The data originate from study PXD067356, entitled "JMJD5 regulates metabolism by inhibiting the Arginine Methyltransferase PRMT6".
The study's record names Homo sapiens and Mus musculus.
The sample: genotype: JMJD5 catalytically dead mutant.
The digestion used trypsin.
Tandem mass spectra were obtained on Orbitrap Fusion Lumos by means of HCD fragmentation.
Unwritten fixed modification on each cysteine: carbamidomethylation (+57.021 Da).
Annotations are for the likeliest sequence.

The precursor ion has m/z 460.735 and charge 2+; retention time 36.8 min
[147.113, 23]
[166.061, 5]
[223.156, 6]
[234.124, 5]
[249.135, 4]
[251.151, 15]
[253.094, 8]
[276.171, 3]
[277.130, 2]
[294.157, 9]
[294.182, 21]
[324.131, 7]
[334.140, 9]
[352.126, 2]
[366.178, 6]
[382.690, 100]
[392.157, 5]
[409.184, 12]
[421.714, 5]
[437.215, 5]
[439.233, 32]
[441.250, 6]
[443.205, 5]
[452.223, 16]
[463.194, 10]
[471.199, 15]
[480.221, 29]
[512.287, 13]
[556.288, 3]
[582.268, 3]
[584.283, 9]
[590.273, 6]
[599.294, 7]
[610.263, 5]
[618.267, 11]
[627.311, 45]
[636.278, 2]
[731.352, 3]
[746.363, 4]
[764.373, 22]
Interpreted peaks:
147.113 y1
294.182 y2
441.250 y3
512.287 y4
627.311 y5
764.373 y6
382.690 y6++
294.157 b2
409.184 b3
480.221 b4
276.171 y2-H2O
746.363 y6-H2O
452.223 precursor-NH3++
253.094 internal HD
324.131 internal HDA
334.140 internal DAF
471.199 internal HDAF
Matches:
1. [Carbamyl]-LHDAFFK: 0.90
Chemical formula: C44H61N11O11 | Matched intensity: 69% | Bond coverage: 6 of 6 | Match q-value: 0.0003 | Neutral mass: 919.455 Da | Stretches of unproven order: none